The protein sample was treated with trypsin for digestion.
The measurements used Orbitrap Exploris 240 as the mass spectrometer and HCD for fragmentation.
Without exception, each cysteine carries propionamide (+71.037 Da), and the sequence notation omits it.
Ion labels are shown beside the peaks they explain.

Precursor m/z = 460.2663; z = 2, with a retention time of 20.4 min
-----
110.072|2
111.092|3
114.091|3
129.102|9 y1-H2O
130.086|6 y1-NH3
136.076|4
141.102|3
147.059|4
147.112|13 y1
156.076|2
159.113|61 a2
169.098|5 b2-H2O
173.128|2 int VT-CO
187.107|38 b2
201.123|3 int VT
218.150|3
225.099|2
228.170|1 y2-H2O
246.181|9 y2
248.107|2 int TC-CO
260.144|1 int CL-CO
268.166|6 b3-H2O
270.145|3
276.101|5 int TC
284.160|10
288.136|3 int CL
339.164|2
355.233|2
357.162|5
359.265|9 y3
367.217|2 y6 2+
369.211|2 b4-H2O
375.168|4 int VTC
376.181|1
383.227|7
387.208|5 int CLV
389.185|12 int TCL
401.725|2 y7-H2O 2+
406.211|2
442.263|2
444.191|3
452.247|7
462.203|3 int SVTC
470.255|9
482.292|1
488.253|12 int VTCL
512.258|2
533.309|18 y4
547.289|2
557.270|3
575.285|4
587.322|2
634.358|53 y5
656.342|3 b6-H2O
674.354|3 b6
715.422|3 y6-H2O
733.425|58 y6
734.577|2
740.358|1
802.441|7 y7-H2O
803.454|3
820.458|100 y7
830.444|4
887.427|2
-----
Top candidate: VSVTCLVK (secure)
PTMs: only the fixed ones
Intensity explained: 81%
Bond coverage: 7 of 7
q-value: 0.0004
Measured neutral mass: 918.518 Da